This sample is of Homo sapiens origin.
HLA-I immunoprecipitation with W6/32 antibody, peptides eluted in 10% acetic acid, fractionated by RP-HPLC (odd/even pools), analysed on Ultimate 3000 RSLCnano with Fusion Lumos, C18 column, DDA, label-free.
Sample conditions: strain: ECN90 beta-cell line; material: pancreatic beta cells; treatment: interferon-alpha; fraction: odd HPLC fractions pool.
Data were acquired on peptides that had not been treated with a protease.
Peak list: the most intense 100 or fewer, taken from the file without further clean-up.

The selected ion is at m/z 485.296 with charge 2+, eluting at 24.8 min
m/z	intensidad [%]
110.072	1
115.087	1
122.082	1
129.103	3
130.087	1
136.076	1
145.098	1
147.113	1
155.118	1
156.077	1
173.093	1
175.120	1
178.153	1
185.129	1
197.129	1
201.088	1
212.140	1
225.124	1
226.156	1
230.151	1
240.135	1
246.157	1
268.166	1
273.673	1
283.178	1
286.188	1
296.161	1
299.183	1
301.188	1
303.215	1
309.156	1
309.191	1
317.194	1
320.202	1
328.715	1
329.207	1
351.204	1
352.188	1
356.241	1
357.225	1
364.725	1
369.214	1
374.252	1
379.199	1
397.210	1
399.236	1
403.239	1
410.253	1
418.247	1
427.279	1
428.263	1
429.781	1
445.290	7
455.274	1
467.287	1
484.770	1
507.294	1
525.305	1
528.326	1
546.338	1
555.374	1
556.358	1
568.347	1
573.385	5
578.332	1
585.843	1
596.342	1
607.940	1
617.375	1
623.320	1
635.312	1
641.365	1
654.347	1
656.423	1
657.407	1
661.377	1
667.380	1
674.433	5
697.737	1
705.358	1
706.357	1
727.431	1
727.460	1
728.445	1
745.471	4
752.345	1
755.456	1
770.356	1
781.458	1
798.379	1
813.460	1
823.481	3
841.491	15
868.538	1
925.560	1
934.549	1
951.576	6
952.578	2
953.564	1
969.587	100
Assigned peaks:
147.113	y1 +K
303.215	y2 +R
374.252	y3 +A
445.290	y4 +A
573.385	y5 +K
674.433	y6 +T
745.471	y7 +A
429.781	y8(2+) +L
225.124	b2 +[Gln->pyro-Glu]-QL
296.161	b3 +A
397.210	b4 +T
525.305	b5 +K
596.342	b6 +A
667.380	b7 +A
823.481	b8 +R
129.103	y1-H2O
130.087	y1-NH3
286.188	y2-NH3
356.241	y3-H2O
357.225	y3-NH3
427.279	y4-H2O
428.263	y4-NH3
556.358	y5-NH3
656.423	y6-H2O
657.407	y6-NH3
328.715	y6-H2O(2+)
329.207	y6-NH3(2+)
727.460	y7-H2O
728.445	y7-NH3
364.725	y7-NH3(2+)
379.199	b4-H2O
507.294	b5-H2O
578.332	b6-H2O
403.239	b8-H2O(2+)
197.129	a2
268.166	a3
369.214	a4
568.347	a6
969.587	p
ID: [Gln->pyro-Glu]-QLATKAARK
Conf.: confident, 99%
Elemental formula: C42H76N14O12; Bond coverage: 8 of 8; Measured neutral mass: 968.577 Da; Order not fixed by the main ion series: none